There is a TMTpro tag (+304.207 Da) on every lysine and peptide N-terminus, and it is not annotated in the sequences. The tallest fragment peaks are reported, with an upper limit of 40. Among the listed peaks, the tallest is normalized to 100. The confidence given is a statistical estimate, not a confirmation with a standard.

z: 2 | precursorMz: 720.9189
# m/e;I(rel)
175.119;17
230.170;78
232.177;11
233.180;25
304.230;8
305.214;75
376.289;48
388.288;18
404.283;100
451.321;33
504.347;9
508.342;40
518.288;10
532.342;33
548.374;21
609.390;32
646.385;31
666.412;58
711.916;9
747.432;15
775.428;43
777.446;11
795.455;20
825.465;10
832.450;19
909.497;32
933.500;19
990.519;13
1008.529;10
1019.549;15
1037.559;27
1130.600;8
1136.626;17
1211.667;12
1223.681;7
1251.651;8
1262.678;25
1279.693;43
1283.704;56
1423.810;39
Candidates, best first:
#1 VQNEGTGK [99%]
Chemical formula: C49[13C]14H107N13[15N]4O20; Precursor mass error: +0.2 ppm; Residues the ladder does not order: none
Annotated peaks: intact tag (305.21), a_1 (376.29), b_1 (404.28), y_1 (451.32), a_2 (504.35), y_2 (508.34), b_2 (532.34), y_3 (609.39), b_3 (646.39), y_4 (666.41), p-H2O++ (711.92), a_4 (747.43), b_4 (775.43), y_5-H2O (777.45), y_5 (795.46), b_5 (832.45), y_6 (909.50), b_6 (933.50), b_7 (990.52), y_7-H2O (1019.55), y_7 (1037.56)

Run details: The sample originates from Mus musculus. Sample conditions: strain: C57BL/6J; genotype: wild type; mixed in run: ages 6, 15, 24 and 30 months. The protein sample was treated with trypsin for digestion. Acquisition instrument: Orbitrap Fusion Lumos.